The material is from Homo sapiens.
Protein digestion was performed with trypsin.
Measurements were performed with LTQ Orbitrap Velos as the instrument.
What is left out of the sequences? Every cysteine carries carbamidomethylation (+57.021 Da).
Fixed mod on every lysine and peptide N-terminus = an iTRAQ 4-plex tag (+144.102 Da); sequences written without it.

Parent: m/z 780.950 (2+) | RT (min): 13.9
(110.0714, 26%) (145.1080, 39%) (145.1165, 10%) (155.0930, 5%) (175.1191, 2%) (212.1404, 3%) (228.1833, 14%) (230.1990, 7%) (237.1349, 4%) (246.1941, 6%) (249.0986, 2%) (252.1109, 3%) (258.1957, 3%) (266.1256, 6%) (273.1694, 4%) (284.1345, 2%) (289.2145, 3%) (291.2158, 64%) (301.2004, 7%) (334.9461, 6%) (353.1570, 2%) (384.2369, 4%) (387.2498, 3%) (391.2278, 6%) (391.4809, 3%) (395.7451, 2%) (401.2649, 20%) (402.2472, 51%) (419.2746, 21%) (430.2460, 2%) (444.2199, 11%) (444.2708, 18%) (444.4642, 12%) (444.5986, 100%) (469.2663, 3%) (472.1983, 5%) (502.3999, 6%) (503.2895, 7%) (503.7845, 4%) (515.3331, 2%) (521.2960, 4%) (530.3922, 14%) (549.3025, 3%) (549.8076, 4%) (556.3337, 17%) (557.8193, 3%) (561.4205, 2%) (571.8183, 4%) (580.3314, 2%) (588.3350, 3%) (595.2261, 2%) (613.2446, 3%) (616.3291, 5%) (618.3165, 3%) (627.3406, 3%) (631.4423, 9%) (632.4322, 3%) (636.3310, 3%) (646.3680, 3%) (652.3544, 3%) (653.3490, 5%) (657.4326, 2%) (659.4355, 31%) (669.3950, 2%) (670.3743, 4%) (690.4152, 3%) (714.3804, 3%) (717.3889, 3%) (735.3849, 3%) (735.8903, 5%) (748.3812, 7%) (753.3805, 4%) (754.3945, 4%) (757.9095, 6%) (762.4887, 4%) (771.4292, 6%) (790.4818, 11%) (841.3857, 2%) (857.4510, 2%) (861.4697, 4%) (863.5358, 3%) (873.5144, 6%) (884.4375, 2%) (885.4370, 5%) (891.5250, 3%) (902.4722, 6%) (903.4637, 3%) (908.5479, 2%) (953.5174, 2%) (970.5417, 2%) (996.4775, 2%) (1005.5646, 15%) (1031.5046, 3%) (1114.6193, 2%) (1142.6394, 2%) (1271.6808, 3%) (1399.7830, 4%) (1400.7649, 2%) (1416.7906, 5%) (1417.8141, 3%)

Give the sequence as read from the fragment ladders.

The precursor ion at m/z 780.950 carries charge 2+, so its neutral mass is 1559.885 Da.

Series: y; read from: C-terminus; start: water plus a proton (19.018):
y1 291.2158: +272.1980 = K(+144.10)
y2 419.2746: +128.0588 = Q
y3 556.3337: +137.0591 = H
y4 670.3743: +114.0406 = N
y5 771.4292: +101.0549 = T
y6 902.4722: +131.0430 = M
y7 1031.5046: +129.0324 = E
Subtract the last y ion from the whole peptide (MH+): 529.39 = tentatively K(+144.10) + L/I, after taking off the terminal +144.10, order unknown

Starting from a proton (1.007), the b series reads from the N-terminus:
b1 258.1957: +257.1884 = L/I with the terminal +144.10
b2 530.3922: +272.1965 = K(+144.10)
b3 659.4355: +129.0433 = E
b4 790.4818: +131.0463 = M
b5 891.5250: +101.0432 = T
b6 1005.5646: +114.0396 = N
b7 1142.6394: +137.0748 = H
Subtract the last b ion from the whole peptide (MH+, less water): 400.24 = tentatively K(+144.10) + Q, order unknown

The peptide that matches is LKEMTNHQK, with a calculated mass of 1559.882 Da. These steps cannot tell L from I.

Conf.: secure, 99%
Annotation:
291.2158	y1
402.2472	y2-NH3
659.4355	b3
110.0714	imm. H
419.2746	y2
401.2649	y2-H2O
556.3337	y3
1005.5646	b6
530.3922	b2
790.4818	b4
631.4423	a3
230.1990	a1
503.2895	b6++
902.4722	y6
266.1256	internal HQ
771.4292	y5
873.5144	b5-H2O
502.3999	a2
653.3490	y4-NH3
885.4370	y6-NH3
670.3743	y4
571.8183	b7++
754.3945	y5-NH3
891.5250	b5
652.3544	y8++
258.1957	b1
863.5358	a5
252.1109	internal NH
627.3406	b8-NH3++
1031.5046	y7
884.4375	y6-H2O
353.1570	internal TNH
1142.6394	b7
395.7451	b4++